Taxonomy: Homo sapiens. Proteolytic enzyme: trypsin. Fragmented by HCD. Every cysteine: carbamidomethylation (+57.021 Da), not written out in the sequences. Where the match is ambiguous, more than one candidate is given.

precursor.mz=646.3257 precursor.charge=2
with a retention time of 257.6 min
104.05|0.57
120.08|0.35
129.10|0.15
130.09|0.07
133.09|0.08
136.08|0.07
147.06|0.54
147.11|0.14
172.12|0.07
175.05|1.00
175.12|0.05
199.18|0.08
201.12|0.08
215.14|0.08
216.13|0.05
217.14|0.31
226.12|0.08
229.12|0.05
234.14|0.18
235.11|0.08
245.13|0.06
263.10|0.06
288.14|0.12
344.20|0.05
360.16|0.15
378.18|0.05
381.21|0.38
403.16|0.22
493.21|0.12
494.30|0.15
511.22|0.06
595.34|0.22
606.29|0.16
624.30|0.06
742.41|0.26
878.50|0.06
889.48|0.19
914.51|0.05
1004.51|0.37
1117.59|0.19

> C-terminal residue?
The residue is lysine (K).

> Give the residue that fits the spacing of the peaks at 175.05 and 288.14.
That is a gap of 113.09, so it matches leucine or isoleucine (L/I) (residue mass 113.08).

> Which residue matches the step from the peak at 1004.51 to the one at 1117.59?
With a residue mass of 113.08, leucine or isoleucine (L/I) matches the gap of 113.08.

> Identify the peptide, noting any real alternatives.
#1 (carb)-MLDFFTIFSK (0.99)

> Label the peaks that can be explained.
b1 at 175.05, imm. M at 104.05, a1 at 147.06, y3 at 381.21, y8 at 1004.51, imm. F at 120.08, y6 at 742.41, y5 at 595.34, b3 at 403.16, y7 at 889.48, y9 at 1117.59, y2 at 234.14, y1-H2O at 129.10, y4 at 494.30, y1 at 147.11, b2 at 288.14, int. TI at 215.14, int. LD-CO at 201.12, int. FS at 235.11, y1-NH3 at 130.09, int. DF at 263.10, int. DFFT at 511.22, int. LD at 229.12, y2-H2O at 216.13